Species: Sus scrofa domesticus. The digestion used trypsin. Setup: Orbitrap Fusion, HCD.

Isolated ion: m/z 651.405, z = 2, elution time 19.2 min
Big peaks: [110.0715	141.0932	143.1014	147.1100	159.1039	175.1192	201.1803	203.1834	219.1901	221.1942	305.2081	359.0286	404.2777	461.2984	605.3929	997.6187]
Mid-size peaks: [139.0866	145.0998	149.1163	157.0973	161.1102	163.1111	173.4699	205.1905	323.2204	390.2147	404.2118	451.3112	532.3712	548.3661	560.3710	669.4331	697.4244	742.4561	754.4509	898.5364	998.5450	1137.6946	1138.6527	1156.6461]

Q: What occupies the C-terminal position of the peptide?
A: Lysine, K.

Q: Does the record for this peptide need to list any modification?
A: Yes, the peptide bears an iTRAQ 8-plex tag on the N-terminus and an iTRAQ 8-plex tag on K7.

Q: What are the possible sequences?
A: [iTRAQ8plex]-VGVHGPK[iTRAQ8plex]
Assignment confidence: 99%

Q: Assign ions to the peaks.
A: [(451.3112, "y1"), (548.3661, "y2"), (605.3929, "y3"), (742.4561, "y4"), (898.5364, "y6"), (404.2777, "b1"), (461.2984, "b2"), (560.3710, "b3"), (697.4244, "b4"), (754.4509, "b5"), (532.3712, "a3"), (669.4331, "a4"), (110.0715, "immonium H"), (305.2081, "tag ion")]